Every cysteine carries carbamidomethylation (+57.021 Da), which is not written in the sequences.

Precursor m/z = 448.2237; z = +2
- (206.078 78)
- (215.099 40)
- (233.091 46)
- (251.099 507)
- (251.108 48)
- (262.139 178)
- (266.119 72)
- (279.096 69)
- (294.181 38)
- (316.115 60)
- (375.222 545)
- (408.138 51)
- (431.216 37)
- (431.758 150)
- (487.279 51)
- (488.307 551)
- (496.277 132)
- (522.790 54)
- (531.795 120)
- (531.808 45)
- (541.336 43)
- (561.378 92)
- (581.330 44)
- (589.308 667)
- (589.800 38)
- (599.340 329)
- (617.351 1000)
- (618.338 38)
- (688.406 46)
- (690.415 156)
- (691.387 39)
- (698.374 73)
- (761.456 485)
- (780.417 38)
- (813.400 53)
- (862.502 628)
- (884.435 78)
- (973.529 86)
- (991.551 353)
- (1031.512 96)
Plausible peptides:
1. DYEIIDK, probability 99%
Chemical formula: C40H62N8O15; Calculated monoisotopic mass: 894.4335 Da; Backbone bonds with an ion: 5 of 6; From protein: Uncharacterized protein (NEF87_004662, A0ABY6HXX8); Location: 332-338; Organism: Candidatus Lokiarchaeum
Peak assignments:
262.139,y2
375.222,y3
488.307,y4
617.351,y5
780.417,y6
279.096,b2
408.138,b3
599.340,y5-18
251.099,a2

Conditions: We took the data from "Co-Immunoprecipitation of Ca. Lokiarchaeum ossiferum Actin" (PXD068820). The biological material was derived from Candidatus Lokiarchaeum ossiferum. The sample: material: formaldehyde-crosslinked cell lysate; treatment: anti-Lokiactin antibody pull-down; extract: immunoprecipitation, on-bead digest. Digest: trypsin. Measurements were performed with timsTOF HT as the instrument.